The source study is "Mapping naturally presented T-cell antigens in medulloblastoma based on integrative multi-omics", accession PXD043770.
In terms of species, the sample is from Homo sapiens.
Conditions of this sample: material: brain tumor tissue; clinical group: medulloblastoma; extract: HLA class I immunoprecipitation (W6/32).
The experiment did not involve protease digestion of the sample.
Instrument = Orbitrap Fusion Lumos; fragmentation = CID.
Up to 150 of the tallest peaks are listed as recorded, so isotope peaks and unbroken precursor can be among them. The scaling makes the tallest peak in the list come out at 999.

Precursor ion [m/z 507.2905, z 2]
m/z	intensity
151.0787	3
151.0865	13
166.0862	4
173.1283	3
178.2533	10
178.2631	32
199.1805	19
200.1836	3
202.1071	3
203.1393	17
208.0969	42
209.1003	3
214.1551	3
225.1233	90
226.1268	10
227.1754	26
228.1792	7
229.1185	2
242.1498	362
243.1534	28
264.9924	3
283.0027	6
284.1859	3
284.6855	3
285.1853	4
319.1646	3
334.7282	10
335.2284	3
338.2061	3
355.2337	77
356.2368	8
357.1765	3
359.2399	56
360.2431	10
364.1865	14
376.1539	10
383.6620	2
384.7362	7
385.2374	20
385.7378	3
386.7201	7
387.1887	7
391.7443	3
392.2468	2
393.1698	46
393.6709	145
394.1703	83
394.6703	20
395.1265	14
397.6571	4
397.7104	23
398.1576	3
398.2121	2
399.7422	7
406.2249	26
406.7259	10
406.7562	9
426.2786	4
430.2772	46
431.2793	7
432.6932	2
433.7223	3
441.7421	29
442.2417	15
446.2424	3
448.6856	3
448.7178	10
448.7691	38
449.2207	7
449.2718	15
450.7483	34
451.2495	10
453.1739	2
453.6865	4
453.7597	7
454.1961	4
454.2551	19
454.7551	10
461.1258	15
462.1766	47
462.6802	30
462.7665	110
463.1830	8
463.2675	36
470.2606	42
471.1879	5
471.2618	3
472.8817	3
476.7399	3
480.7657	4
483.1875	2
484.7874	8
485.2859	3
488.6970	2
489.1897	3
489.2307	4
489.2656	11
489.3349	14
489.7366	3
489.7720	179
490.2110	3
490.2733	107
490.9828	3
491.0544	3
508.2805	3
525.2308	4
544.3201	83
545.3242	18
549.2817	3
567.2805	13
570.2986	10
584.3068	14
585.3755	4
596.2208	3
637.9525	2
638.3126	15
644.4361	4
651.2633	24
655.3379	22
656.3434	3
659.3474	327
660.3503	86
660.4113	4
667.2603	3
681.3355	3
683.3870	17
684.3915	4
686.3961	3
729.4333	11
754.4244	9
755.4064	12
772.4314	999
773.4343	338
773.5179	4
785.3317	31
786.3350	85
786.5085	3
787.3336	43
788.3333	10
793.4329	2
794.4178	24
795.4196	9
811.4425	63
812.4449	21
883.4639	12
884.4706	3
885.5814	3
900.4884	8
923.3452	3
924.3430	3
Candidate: LQIDNARLA, very strong, 99%
Modifications: none
Formula: C43H76N14O14
Calculated monoisotopic mass: 1012.5665 Da
Error: -0.1 ppm
Backbone bonds with an ion: 8 of 8
Neutral mass: 1012.566 Da
Residues the ladder does not order: none
Marked peaks: 203.1393 y2, 359.2399 y3, 430.2772 y4, 544.3201 y5, 659.3474 y6, 772.4314 y7, 386.7201 y7^2, 900.4884 y8, 450.7483 y8^2, 242.1498 b2, 355.2337 b3, 470.2606 b4, 584.3068 b5, 655.3379 b6, 811.4425 b7, 406.2249 b7^2, 462.7665 b8^2, 754.4244 y7-H2O, 755.4064 y7-NH3, 883.4639 y8-NH3, 441.7421 y8-H2O^2, 225.1233 b2-NH3, 338.2061 b3-NH3, 567.2805 b5-NH3, 638.3126 b6-NH3, 793.4329 b7-H2O, 794.4178 b7-NH3, 397.7104 b7-NH3^2, 453.7597 b8-H2O^2, 454.2551 b8-NH3^2, 214.1551 a2, 229.1185 ID internal, 357.1765 QID internal, 226.1268 b2-NH3 13C, 243.1534 b2 13C, 356.2368 b3 13C, 360.2431 y3 13C, 398.2121 b7-NH3^2 13C, 406.7259 b7^2 13C, 431.2793 y4 13C, 442.2417 y8-H2O^2 13C, 451.2495 y8^2 13C, 454.7551 b8-NH3^2 13C, 463.2675 b8^2 13C, 471.2618 b4 13C, 545.3242 y5 13C, 656.3434 b6 13C, 660.3503 y6 13C, 773.4343 y7 13C, 795.4196 b7-NH3 13C, 812.4449 b7 13C, 884.4706 y8-NH3 13C